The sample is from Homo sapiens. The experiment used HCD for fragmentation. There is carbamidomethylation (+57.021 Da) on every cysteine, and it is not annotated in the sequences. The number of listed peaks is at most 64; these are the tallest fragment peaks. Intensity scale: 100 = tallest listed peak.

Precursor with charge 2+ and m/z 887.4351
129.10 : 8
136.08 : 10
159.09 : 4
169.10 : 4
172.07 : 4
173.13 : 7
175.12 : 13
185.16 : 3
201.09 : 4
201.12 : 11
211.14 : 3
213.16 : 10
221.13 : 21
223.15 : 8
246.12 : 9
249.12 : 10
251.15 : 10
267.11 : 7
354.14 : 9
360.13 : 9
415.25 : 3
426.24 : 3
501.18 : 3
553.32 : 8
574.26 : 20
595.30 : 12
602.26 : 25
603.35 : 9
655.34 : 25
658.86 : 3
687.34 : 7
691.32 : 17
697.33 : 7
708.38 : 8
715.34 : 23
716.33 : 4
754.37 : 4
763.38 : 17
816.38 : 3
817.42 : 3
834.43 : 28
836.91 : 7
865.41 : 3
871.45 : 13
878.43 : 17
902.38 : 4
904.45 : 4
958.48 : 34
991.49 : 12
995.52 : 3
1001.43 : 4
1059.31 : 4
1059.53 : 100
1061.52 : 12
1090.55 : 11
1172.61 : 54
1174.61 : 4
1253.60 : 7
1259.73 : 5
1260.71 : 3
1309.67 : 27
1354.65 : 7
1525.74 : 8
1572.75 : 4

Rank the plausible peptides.
TFSEHLTSYICFLR - 0.99

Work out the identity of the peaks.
[(136.08, "Imm-Y"), (175.12, "y1"), (221.13, "a2"), (223.15, "internal HL-CO"), (249.12, "b2"), (251.15, "internal HL"), (267.11, "internal EH"), (354.14, "internal SEH"), (574.26, "a5"), (595.30, "y4"), (602.26, "b5"), (655.34, "y10++"), (687.34, "a6"), (697.33, "b6-H2O"), (708.38, "y5"), (715.34, "b6"), (754.37, "y12-H2O++"), (763.38, "y12++"), (816.38, "b7"), (836.91, "y13++"), (871.45, "y6"), (878.43, "parent-H2O++"), (958.48, "y7"), (1059.53, "y8"), (1172.61, "y9"), (1309.67, "y10"), (1525.74, "y12")]

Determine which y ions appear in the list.
y1, y4, y5, y6, y7, y8, y9, y10, y12 and y13.

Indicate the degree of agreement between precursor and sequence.
Computed m/z 887.4351, giving 0.0 ppm error.